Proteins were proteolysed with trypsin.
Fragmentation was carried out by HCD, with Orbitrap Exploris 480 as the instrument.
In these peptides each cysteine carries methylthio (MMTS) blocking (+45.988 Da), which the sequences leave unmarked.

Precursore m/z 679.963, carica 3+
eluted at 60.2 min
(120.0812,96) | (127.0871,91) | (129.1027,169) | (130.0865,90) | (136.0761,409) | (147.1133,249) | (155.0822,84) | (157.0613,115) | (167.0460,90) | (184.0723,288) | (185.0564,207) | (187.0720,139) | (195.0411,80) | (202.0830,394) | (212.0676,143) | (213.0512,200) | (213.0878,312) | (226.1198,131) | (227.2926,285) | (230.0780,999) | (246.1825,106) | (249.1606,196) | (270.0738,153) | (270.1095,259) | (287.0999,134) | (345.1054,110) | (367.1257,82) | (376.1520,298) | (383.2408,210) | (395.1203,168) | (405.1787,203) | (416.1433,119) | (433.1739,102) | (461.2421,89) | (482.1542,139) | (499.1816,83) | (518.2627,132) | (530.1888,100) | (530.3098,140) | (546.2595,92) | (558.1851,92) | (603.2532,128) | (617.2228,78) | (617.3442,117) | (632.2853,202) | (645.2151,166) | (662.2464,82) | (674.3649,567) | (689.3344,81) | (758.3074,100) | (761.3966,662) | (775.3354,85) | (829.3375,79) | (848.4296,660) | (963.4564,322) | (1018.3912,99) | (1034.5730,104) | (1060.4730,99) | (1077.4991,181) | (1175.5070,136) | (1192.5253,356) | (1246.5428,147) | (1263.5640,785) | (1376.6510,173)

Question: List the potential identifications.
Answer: NDGPDYIADNDSSGSFHVK
Estimated probability: 0.99

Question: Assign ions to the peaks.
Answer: b2 (230.0780); y12 (1263.5640); y7 (761.3966); y8 (848.4296); y6 (674.3649); imm Y (136.0761); a2 (202.0830); y11 (1192.5253); y9 (963.4564); int(PD) (213.0878); int(PDY) (376.1520); int(DGP) (270.1095); y1 (147.1133); y3 (383.2408); y12++ (632.2853); b2-NH3 (213.0512); y10 (1077.4991); y13 (1376.6510); y1-H2O (129.1027); b6-NH3 (645.2151); b3-NH3 (270.0738); y12-NH3 (1246.5428); b2-H2O (212.0676); y4 (530.3098); int(AD) (187.0720); b5-NH3 (482.1542); y11-NH3 (1175.5070); b3 (287.0999); int(ADND) (416.1433); y5 (617.3442); int(DND) (345.1054); y2 (246.1825); int(GPDY) (433.1739); b7-NH3 (758.3074); y10-NH3 (1060.4730); imm F (120.0812); int(GP-CO) (127.0871); y1-NH3 (130.0865); b7 (775.3354); int(GP) (155.0822); b5 (499.1816); b6 (662.2464); b4-NH3 (367.1257); b8-NH3 (829.3375)